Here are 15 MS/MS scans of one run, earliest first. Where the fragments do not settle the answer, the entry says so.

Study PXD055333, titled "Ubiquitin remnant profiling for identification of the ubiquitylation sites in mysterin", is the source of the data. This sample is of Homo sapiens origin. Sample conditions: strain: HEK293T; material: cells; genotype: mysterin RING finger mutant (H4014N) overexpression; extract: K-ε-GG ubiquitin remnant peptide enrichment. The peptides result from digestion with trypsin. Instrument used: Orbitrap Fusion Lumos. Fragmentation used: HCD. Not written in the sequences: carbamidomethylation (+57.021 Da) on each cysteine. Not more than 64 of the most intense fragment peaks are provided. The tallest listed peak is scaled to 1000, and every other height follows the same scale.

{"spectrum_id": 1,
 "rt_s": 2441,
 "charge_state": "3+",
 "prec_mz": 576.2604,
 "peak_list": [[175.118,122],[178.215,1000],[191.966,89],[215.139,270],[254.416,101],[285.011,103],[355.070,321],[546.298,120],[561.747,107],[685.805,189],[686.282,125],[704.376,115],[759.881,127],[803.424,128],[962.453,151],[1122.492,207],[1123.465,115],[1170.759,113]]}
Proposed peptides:
1. LENTFCCQQK[GG]ER - fairly high
Intensity explained: 33%
Bonds covered: 5 of 11
Protein match: Protein diaphanous homolog 3 (DIAPH3, Q9NSV4)
Identified fragments:
y1	175.118
a2	215.139
y3	546.298
y7 2+	561.747
y9 2+	685.805
y6	962.453
y7	1122.492

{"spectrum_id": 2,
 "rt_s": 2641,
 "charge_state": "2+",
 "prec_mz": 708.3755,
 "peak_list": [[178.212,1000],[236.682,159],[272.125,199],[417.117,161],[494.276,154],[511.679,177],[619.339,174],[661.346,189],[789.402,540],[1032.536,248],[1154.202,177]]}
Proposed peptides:
1. AEALK[GG]QGNAIMR - fairly high
Intensity explained: 29%
Bonds covered: 3 of 11
Protein match: Nuclear pore complex protein Nup107 (NUP107, P57740)
Identified fragments:
b3	272.125
y6	661.346
y7	789.402

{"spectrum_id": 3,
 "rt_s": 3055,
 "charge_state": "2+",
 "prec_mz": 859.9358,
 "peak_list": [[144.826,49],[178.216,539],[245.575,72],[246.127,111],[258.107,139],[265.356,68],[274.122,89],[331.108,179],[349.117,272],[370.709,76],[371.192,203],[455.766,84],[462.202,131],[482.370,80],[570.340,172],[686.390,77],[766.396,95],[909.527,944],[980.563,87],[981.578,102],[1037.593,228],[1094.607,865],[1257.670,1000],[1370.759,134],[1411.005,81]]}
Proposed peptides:
1. STCIYGGAPK[GG]GPQIR - high
Intensity explained: 72%
Bonds covered: 7 of 14
Identified fragments:
internal-CI-CO	246.127
internal-CI	274.122
b3-H2O	331.108
b3	349.117
b4	462.202
y5	570.340
y7	909.527
y8	980.563
y9	1037.593
y10	1094.607
y11	1257.670
y12	1370.759

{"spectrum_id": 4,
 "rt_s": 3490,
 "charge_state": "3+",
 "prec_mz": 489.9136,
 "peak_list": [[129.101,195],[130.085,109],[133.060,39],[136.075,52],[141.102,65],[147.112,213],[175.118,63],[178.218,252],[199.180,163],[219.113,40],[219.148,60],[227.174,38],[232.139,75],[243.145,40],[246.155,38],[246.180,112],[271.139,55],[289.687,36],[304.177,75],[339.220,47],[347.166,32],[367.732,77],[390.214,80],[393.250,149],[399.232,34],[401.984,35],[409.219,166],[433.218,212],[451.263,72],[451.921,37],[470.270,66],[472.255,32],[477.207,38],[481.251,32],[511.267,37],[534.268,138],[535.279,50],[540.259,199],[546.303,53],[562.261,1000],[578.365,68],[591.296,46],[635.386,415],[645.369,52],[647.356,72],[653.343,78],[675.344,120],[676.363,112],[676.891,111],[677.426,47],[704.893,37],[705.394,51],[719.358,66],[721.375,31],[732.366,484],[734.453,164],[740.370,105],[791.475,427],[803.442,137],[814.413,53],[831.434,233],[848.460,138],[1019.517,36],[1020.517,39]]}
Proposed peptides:
1. DQEK[GG]LSLMYAR - fairly high
Intensity explained: 9%
Bonds covered: 6 of 10
Protein match: DNA-dependent protein kinase catalytic subunit (PRKDC, P78527)
Identified fragments:
imm(Y)	136.075
y1	175.118
y2	246.155
y3	409.219
y4	540.259
y5	653.343
y6	740.370

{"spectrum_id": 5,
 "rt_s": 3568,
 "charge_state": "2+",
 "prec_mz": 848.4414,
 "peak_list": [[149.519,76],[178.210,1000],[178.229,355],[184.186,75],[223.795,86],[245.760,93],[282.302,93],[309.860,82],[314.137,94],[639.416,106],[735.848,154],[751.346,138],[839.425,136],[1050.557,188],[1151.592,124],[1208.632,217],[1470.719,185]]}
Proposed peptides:
1. LITCGTVEEK[GG]IYR - fairly high
Intensity explained: 21%
Bonds covered: 3 of 12
Protein match: DNA excision repair protein ERCC-6-like (ERCC6L, Q2NKX8)
Identified fragments:
p-H2O 2+	839.425
y7	1050.557
y8	1151.592
y9	1208.632

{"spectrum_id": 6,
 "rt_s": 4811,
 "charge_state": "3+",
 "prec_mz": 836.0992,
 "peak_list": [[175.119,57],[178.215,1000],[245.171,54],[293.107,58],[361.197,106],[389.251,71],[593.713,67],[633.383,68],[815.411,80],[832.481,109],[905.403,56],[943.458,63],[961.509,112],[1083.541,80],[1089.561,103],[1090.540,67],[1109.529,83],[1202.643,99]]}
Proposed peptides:
1. TLKPGTMMPEAFLQEAQIMK[GG]K - fairly high
Intensity explained: 28%
Bonds covered: 6 of 20
Protein match: Tyrosine-protein kinase Yes (YES1, P07947)
Identified fragments:
y2	389.251
y4	633.383
y13-NH3 2+	815.411
y6	832.481
y7	961.509
y8	1089.561
y9	1202.643

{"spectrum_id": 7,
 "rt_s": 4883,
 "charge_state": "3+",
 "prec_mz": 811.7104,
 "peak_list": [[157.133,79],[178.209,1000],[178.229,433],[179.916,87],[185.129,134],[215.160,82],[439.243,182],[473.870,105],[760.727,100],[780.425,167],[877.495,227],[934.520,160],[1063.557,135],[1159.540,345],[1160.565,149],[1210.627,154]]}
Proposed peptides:
1. LATGSDDNCAAFFEGPPFK[GG]FK - fairly high
Intensity explained: 25%
Bonds covered: 5 of 20
Protein match: WD repeat-containing protein 1 (WDR1, O75083)
Identified fragments:
a2	157.133
b2	185.129
y6	877.495
y7	934.520
y8	1063.557
y9	1210.627

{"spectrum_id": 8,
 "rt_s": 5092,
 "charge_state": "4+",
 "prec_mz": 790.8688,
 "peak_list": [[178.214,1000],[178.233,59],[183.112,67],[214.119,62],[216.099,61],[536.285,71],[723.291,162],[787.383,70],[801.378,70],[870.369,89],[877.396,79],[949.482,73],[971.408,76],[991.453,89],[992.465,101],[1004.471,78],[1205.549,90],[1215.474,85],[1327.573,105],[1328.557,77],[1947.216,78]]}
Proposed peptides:
1. VNENKYENVDLLCK[GG]LENTFCCQQK - fairly high
2. VNENK[GG]YENVDLLCKLENTFCCQQK - very low
The peaks do not settle the modification site.
Intensity explained: 35%
Bonds covered: 8 of 23
Protein match: Protein diaphanous homolog 3 (DIAPH3, Q9NSV4)
Identified fragments, taking the likeliest candidate:
b2	214.119
y5	723.291
b13-H2O 2+	787.383
y6	870.369
b7	877.396
y7	971.408
b8	991.453
b8 13C	992.465
b10	1205.549
y10	1327.573

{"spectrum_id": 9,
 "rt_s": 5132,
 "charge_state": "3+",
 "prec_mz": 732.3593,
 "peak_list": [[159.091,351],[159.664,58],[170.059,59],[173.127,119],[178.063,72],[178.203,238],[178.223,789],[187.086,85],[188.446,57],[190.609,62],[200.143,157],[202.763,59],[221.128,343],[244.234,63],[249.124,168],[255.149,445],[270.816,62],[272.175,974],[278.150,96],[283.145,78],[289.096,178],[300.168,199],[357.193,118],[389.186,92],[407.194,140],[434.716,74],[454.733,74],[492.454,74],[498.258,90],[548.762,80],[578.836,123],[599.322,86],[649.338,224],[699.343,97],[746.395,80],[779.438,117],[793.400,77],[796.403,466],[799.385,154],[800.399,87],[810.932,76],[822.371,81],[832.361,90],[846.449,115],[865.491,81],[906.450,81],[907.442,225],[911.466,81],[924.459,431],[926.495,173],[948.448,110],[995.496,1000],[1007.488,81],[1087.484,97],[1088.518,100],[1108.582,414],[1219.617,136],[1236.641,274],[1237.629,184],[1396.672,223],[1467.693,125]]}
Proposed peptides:
1. WLGLEEACQLAQFK[GG]EMK - high
Intensity explained: 56%
Bonds covered: 13 of 16
Protein match: Bis(5'-nucleosyl)-tetraphosphatase [asymmetrical] (NUDT2, P50583)
Identified fragments:
imm(W)	159.091
a2	272.175
y2	278.150
internal-CQ	289.096
b2	300.168
b3	357.193
y3-H2O	389.186
y3	407.194
y7 2+	498.258
b5	599.322
y4	649.338
y5	796.403
b7	799.385
y6-H2O	906.450
y6-NH3	907.442
y6	924.459
y15 2+	948.448
y7	995.496
b9	1087.484
y8	1108.582
y9-NH3	1219.617
y9	1236.641
y10	1396.672
y11	1467.693

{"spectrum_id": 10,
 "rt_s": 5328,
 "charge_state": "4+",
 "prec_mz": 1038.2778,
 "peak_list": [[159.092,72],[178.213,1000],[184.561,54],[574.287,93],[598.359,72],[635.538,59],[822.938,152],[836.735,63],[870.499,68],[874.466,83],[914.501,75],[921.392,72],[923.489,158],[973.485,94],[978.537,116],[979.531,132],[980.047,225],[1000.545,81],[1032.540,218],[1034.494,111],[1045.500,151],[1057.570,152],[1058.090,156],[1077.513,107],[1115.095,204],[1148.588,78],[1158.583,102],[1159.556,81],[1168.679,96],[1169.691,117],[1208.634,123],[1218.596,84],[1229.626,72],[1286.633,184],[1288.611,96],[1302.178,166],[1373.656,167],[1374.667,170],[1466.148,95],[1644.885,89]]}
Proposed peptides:
1. ILGQEGDASYLASEISTWDGVIVTPSEKAYEK[GG]PPEKK - very low
2. ILGQEGDASYLASEISTWDGVIVTPSEK[GG]AYEKPPEKK - very low
The peaks do not settle the modification site.
Identified fragments, taking the likeliest candidate:
imm(W)	159.092
y5	598.359
y13 2+	822.938
y16 2+	979.531
b10	1034.494
y18 2+	1057.570
y19 2+	1115.095
b12	1218.596
b13-NH3	1288.611
y22 2+	1302.178
y13	1644.885

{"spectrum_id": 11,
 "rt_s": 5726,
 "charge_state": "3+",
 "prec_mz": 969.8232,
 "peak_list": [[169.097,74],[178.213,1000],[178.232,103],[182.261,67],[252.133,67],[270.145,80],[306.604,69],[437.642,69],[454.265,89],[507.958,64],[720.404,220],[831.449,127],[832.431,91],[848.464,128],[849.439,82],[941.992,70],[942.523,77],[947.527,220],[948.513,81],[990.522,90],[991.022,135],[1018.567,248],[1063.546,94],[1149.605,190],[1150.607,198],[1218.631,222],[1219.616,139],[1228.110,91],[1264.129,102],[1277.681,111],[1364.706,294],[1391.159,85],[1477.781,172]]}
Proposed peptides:
1. APTLASLENCMK[GG]LSQMAVQGLQQFK - fairly high
Intensity explained: 40%
Bonds covered: 10 of 24
Protein match: Translocation protein SEC63 homolog (SEC63, Q9UGP8)
Identified fragments:
b2	169.097
b3-H2O	252.133
b3	270.145
b5	454.265
y6	720.404
y7	848.464
y8	947.527
y9	1018.567
y10	1149.605
y10 13C	1150.607
y12	1364.706
y13	1477.781

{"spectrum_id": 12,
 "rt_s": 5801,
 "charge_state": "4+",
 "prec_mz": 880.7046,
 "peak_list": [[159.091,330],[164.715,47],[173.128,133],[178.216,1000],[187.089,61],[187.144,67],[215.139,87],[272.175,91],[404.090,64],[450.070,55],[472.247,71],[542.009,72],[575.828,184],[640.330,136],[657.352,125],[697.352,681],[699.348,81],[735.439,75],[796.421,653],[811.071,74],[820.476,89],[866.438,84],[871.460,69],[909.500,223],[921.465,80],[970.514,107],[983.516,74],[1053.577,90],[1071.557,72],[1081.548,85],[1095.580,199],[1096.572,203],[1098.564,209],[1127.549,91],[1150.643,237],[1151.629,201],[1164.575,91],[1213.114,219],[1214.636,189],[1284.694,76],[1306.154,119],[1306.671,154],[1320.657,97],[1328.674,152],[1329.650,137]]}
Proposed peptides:
1. SLDDALK[GG]LTEQPELANKVDMVWIVGGSSVYK - fairly high
Intensity explained: 46%
Bonds covered: 9 of 30
Protein match: Dihydrofolate reductase (DHFR, P00374)
Identified fragments:
imm(W)	159.091
a2	173.128
internal-LT-CO	187.144
internal-LT	215.139
y6	640.330
y7	697.352
y8	796.421
y9	909.500
b8	970.514
y18 2+	983.516
b9	1071.557
y10	1095.580
y20 2+	1096.572
b21 2+	1213.114
b22 2+	1306.154
b11	1328.674

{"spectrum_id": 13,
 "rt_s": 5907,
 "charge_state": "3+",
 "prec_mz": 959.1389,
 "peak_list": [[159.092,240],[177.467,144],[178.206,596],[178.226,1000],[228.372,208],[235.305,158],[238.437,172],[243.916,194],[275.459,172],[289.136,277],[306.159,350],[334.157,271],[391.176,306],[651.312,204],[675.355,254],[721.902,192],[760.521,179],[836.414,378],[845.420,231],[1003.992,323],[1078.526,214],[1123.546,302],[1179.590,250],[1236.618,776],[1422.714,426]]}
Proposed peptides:
1. WFGFLEAQQAFQSVGTK[GG]WDVSTTK - fairly high
Intensity explained: 42%
Bonds covered: 6 of 23
Protein match: Bifunctional glutamate/proline--tRNA ligase (EPRS1, P07814)
Identified fragments:
imm(W)	159.092
a2	306.159
b2	334.157
b3	391.176
y7	836.414
y17-H2O 2+	1003.992
y9	1179.590
y10	1236.618
y12	1422.714

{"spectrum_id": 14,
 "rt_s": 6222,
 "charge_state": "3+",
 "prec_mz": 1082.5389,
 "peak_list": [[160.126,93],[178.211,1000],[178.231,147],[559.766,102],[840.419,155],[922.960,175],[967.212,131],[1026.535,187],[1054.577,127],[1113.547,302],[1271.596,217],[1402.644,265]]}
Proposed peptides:
1. LK[GG]SENQVLGQYIENLMSASSVFQTTDTK - low
Identified fragments:
y7	840.419
y10	1113.547
y12	1271.596
y13	1402.644

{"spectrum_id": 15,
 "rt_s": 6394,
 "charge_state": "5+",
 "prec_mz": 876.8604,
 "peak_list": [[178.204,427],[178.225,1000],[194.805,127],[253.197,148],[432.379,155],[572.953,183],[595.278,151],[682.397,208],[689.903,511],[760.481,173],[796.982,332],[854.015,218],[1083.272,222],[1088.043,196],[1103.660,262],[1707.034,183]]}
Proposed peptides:
1. TPELRDDDFLGGAECSLGQIVSSQVLTLPLMLK[GG]PGKPAGR - low
Identified fragments:
y7	682.397
y12 2+	689.903
y14 2+	796.982
y20 2+	1103.660